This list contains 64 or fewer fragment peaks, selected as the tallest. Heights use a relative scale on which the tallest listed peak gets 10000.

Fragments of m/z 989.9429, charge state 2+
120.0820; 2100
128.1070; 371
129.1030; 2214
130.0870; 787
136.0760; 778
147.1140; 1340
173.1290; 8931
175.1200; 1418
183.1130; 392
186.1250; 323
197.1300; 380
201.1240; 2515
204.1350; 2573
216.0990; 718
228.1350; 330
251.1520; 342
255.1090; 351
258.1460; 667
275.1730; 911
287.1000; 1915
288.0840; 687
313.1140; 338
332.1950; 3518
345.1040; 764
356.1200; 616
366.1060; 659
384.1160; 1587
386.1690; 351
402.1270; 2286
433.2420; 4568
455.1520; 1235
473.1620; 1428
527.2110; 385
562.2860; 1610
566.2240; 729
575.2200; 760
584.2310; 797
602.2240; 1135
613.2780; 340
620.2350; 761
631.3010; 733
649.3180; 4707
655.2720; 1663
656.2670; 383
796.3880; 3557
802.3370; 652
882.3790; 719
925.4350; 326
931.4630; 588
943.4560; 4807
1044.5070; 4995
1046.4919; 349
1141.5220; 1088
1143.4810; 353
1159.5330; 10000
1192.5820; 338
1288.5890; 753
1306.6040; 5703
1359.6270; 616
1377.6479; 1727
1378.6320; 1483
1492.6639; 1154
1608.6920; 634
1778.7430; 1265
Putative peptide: TVGGGDDAFN(+0.98)TFFSETGAGK, 0.99
PTMs: deamidation on N10
Calculated monoisotopic mass: 1977.8592 Da
Mass error: +6.1 ppm
Explained intensity: 78%
Order not fixed by the main ion series: T1-V2, G4-D6
Fragment assignments: y1 at 147.11; y2 at 204.14; y3 at 275.17; y4 at 332.20; y5 at 433.24; y6 at 562.29; y7 at 649.32; y8 at 796.39; y9 at 943.46; y10 at 1044.51; y11 at 1159.53; y12 at 1306.60; y13 at 1377.65; y14 at 1492.66; y18 at 1778.74; b2 at 201.12; b3 at 258.15; y1-H2O at 129.10; y1-NH3 at 130.09; y2-H2O at 186.13; y7-H2O at 631.30; y11-H2O at 1141.52; y12-H2O at 1288.59; y13-H2O at 1359.63; b2-H2O at 183.11; b7-H2O at 584.23; b8-H2O at 655.27; b9-H2O at 802.34; a2 at 173.13; internal-GGGD at 287.10; internal-GDD at 288.08; internal-GGDD at 345.10; imm. F at 120.08

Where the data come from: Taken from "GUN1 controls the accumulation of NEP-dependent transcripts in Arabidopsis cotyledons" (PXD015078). Material from Arabidopsis thaliana was analysed. Soluble proteins from ground 6 DAS seedlings in HEPES buffer, short SDS-PAGE, in-gel trypsin digestion; nanoLC on a 40 cm C18 column, 60 min gradient, Q Exactive HF DDA (top 30). Sample conditions: strain: Col-0; genotype: wild type; material: seedlings (cotyledons); treatment: none (no lincomycin); time: 6 days after sowing; extract: soluble protein fraction. Cleaved with trypsin.